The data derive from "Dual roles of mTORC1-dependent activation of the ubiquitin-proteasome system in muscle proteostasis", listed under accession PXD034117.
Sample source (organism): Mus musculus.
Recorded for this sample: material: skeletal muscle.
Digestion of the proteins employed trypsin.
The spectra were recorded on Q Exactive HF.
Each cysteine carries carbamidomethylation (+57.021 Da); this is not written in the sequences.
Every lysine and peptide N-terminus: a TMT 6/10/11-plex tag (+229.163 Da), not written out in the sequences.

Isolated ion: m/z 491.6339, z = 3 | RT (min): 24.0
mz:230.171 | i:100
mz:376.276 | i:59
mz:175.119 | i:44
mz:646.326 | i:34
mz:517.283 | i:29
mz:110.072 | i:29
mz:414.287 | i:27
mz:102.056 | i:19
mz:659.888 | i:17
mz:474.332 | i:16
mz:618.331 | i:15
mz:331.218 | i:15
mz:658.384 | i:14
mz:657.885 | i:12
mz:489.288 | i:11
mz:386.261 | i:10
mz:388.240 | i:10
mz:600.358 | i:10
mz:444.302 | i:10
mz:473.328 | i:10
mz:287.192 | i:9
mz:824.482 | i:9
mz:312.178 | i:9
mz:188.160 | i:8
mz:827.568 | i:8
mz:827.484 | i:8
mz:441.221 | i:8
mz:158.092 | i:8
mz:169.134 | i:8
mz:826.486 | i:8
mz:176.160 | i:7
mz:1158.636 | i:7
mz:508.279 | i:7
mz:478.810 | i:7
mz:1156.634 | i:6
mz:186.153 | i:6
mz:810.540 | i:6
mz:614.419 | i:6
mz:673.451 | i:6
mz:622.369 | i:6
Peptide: GTEEPVKVR
P(correct): 0.99
Theoretical neutral mass: 1471.8764 Da; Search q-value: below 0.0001; From protein: Filamin-C (Flnc, Q8VHX6); Protein positions: 519-527; Taxon: Mus musculus; Precursor neutral mass: 1471.880 Da; Order taken from the database: P5-K7
Labelled peaks:
| m/z | ion |
|---|---|
| 102.056 | imm E |
| 158.092 | y(1)-NH3 |
| 175.119 | y(1) |
| 230.171 | tag ion |
| 287.192 | b(1) |
| 388.240 | b(2) |
| 414.287 | y(5)++ |
| 478.810 | y(6)++ |
| 489.288 | a(3) |
| 517.283 | b(3) |
| 600.358 | b(7)++ |
| 614.419 | y(3)-NH3 |
| 618.331 | a(4) |
| 646.326 | b(4) |
| 810.540 | y(5)-NH3 |
| 827.568 | y(5) |